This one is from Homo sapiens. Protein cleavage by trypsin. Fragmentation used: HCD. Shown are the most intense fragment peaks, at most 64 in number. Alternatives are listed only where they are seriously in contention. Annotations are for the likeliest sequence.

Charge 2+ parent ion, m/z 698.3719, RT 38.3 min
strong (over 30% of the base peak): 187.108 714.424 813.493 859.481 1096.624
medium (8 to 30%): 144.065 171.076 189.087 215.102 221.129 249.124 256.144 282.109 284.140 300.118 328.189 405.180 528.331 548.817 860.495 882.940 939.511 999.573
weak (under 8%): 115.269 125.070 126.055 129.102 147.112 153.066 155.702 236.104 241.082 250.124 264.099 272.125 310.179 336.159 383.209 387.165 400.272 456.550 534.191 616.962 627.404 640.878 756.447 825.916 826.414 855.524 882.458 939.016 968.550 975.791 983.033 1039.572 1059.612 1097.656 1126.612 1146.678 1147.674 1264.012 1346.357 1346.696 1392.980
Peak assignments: [(129.10, "y1-H2O"), (144.07, "a1"), (147.11, "y1"), (187.11, "internal VS"), (256.14, "internal PW-CO"), (272.13, "a2"), (282.11, "b2-H2O"), (284.14, "internal PW"), (300.12, "b2"), (383.21, "internal PWV"), (528.33, "y4"), (548.82, "y9 2+"), (714.42, "y6"), (813.49, "y7"), (999.57, "y8"), (1096.62, "y9")]
First choice: [Acetyl]-EQPWVSVQPRK [very high, 99%]
Modifications: acetylation on the N-terminus | Calculated monoisotopic mass: 1394.7306 Da | Matched intensity: 54% | Precursor neutral mass: 1394.729 Da | Residues the ladder does not order: E1-Q2, S6-V7, Q8-R10